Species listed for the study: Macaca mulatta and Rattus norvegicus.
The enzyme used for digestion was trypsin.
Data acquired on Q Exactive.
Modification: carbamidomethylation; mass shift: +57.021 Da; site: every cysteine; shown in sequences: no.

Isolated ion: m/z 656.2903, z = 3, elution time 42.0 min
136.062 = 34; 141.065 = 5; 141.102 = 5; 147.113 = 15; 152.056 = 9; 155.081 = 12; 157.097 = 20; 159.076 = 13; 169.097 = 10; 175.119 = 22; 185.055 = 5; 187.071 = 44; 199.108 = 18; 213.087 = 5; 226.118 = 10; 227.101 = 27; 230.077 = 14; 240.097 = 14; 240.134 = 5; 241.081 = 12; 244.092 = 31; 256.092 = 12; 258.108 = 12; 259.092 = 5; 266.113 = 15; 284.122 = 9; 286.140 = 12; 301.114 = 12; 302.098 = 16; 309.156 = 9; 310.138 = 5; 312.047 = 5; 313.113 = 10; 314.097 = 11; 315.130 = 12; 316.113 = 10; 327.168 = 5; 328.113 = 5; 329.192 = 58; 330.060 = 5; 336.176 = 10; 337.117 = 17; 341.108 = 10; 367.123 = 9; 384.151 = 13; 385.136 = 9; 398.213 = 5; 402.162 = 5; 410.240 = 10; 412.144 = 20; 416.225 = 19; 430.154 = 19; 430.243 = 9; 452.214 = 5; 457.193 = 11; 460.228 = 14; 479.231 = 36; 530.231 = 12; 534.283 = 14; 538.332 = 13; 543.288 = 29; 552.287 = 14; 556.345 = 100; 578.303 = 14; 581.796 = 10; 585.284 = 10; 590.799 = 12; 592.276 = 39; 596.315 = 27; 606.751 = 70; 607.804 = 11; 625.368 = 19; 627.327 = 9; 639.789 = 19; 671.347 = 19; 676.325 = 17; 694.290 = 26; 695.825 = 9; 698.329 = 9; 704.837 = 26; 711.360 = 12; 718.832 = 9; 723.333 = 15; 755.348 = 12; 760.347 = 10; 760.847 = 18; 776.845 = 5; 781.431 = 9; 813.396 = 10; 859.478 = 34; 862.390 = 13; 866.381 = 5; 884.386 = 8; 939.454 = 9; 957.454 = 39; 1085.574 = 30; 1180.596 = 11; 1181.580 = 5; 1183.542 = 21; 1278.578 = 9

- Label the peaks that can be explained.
  147.113 y1, 556.345 y5, 723.333 y6, 957.454 y8, 479.231 y8++, 1183.542 y10, 592.276 y10++, 676.325 y12++, 704.837 y13++, 862.390 y16++, 244.092 b3, 301.114 b4, 430.154 b5, 538.332 y5-H2O, 625.368 y6-H3PO4, 859.478 y8-H3PO4, 939.454 y8-H2O, 430.243 y8-H3PO4++, 1085.574 y10-H3PO4, 543.288 y10-H3PO4++, 627.327 y12-H3PO4++, 695.825 y13-H2O++, 760.347 y14-H2O++, 760.847 y14-NH3++, 813.396 y16-H3PO4++, 412.144 b5-H2O, 402.162 a5, 226.118 internal GPA, 230.077 internal GDG, 266.113 internal EGP-H2O, 284.122 internal EGP, 302.098 internal DGE, 316.113 internal GEE, 410.240 internal PPSK

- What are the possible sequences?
  AGDGEEGPAPEPHS[+79.9663]PPSKK
Chance of being right: 95%
Other contenders: n/a

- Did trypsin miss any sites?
  Cleavage did not occur after K18; the total is 1.